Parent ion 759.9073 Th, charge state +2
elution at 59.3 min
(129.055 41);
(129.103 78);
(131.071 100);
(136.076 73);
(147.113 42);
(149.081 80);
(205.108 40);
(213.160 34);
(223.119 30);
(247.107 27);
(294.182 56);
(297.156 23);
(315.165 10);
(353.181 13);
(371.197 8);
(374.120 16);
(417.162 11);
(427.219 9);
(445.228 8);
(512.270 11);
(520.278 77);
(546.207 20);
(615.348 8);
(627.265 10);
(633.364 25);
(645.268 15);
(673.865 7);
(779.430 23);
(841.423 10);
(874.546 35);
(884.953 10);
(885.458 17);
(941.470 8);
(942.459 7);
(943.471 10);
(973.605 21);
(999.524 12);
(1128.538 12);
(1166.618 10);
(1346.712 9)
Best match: ATDEEVIKLPEFK, secure
Chemical formula: C69H111N15O23 | Calculated mass: 1517.7977 Da | Precursor error: +1.5 ppm | Intensity explained: 42% | Cleavages seen: 8 of 12 | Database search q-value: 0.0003 | Protein match: Long-chain-fatty-acid--CoA ligase (PF3D7_0525100, Q8I3L4) | Position in protein: 594-606 | Organism: Plasmodium falciparum | Residues whose order the peaks leave open: A1-T2, D3-E4, I7-K8, P10-E11
Fragment matches:
| m/z | ion |
|---|---|
| 129.103 | y1-H2O |
| 520.278 | y4 |
| 294.182 | y2 |
| 147.113 | y1 |
| 874.546 | y7 |
| 633.364 | y5 |
| 973.605 | y8 |
| 546.207 | b5 |
| 374.120 | int. DEE |
| 645.268 | b6 |
| 999.524 | b9 |
| 417.162 | b4 |
| 627.265 | b6-H2O |
| 1346.712 | y11 |
| 615.348 | y5-H2O |
| 673.865 | y11^2 |

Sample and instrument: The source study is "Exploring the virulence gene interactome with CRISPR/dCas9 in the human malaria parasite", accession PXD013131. Sample from Plasmodium falciparum 3D7. Experimental condition: strain: 3D7. Digestion of the proteins employed trypsin. For these measurements the instrument was Q Exactive HF-X and fragmentation was done by HCD.